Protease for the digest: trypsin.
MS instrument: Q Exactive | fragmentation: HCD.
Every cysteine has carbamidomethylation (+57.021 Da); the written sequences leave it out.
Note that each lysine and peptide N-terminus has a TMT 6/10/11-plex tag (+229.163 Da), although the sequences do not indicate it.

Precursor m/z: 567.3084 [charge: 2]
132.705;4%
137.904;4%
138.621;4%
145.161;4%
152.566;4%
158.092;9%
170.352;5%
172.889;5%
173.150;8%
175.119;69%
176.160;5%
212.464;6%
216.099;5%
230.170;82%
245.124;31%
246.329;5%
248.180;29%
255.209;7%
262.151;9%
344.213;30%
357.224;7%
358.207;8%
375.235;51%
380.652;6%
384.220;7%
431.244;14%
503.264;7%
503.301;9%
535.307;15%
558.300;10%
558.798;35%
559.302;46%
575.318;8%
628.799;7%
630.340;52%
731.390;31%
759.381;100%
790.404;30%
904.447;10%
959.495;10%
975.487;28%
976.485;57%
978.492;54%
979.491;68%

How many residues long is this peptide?
Residue count: 8.

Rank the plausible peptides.
NSQAEISR (0.99)

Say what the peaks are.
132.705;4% unassigned
137.904;4% unassigned
138.621;4% unassigned
145.161;4% unassigned
152.566;4% unassigned
158.092;9% y1-NH3
170.352;5% unassigned
172.889;5% unassigned
173.150;8% unassigned
175.119;69% y1
176.160;5% unassigned
212.464;6% unassigned
216.099;5% internal-SQ
230.170;82% tag ion
245.124;31% y2-NH3
246.329;5% unassigned
248.180;29% unassigned
255.209;7% unassigned
262.151;9% y2
344.213;30% b1
357.224;7% y3-H2O
358.207;8% y3-NH3
375.235;51% y3
380.652;6% unassigned
384.220;7% unassigned
431.244;14% b2
503.264;7% unassigned
503.301;9% unassigned
535.307;15% unassigned
558.300;10% prec-H2O^2+
558.798;35% prec-NH3^2+
559.302;46% b3
575.318;8% y5
628.799;7% unassigned
630.340;52% b4
731.390;31% a5
759.381;100% b5
790.404;30% y7
904.447;10% unassigned
959.495;10% b7
975.487;28% unassigned
976.485;57% unassigned
978.492;54% unassigned
979.491;68% unassigned

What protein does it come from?
Ribosomal protein S6 kinase alpha-5 (RPS6KA5, O75582), residues 262 to 269.

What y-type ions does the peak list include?
y1, y2, y3, y5 and y7.

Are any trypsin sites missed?
Zero.

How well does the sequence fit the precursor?
Referenced to the computed m/z of 567.3092, the error is -1.5 ppm.